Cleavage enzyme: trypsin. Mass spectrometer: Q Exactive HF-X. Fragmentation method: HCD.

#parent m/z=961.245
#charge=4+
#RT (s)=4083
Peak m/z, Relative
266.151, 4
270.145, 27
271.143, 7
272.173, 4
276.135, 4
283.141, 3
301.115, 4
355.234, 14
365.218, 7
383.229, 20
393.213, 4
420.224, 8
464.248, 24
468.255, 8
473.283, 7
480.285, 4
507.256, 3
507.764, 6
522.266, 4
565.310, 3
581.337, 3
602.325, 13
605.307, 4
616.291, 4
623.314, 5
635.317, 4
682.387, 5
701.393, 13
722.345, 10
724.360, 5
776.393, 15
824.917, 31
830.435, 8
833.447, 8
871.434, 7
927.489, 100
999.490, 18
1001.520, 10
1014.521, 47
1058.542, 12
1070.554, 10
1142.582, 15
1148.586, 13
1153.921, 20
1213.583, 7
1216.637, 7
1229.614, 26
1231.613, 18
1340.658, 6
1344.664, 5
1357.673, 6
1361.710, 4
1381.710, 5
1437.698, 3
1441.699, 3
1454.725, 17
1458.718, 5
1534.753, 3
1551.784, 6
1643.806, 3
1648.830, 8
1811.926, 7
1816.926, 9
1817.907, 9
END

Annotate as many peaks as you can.
473.283 [y4] | 602.325 [y5 +E] | 701.393 [y6 +V] | 830.435 [y7 +E] | 927.489 [y8 +P] | 464.248 [y8++] | 1014.521 [y9 +S] | 507.764 [y9++] | 1142.582 [y10 +Q] | 1229.614 [y11 +S] | 1357.673 [y12 +Q] | 1454.725 [y13 +P] | 1551.784 [y14 +P] | 776.393 [y14++] | 1648.830 [y15 +P] | 824.917 [y15++] | 1816.926 [y17 +PA] | 1001.520 [y19++ +GK] | 1058.542 [y20++ +N] | 1153.921 [y33+++] | 270.145 [b3 +TAP] | 383.229 [b4 +L] | 480.285 [b5 +P] | 833.447 [b9] | 1381.710 [b14] | 1437.698 [y13-NH3] | 1534.753 [y14-NH3] | 365.218 [b4-H2O] | 355.234 [a4] | 266.151 [PPA internal] | 276.135 [FQ internal] | 420.224 [PPPQ internal] | 507.256 [PPPQS internal] | 522.266 [PPAGQA internal] | 635.317 [PPPQSQ internal]

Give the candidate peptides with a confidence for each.
#1 TAPLPPAGQATTFQMTLNGKPAPPPQSQSPEVEQLGR, probability 99%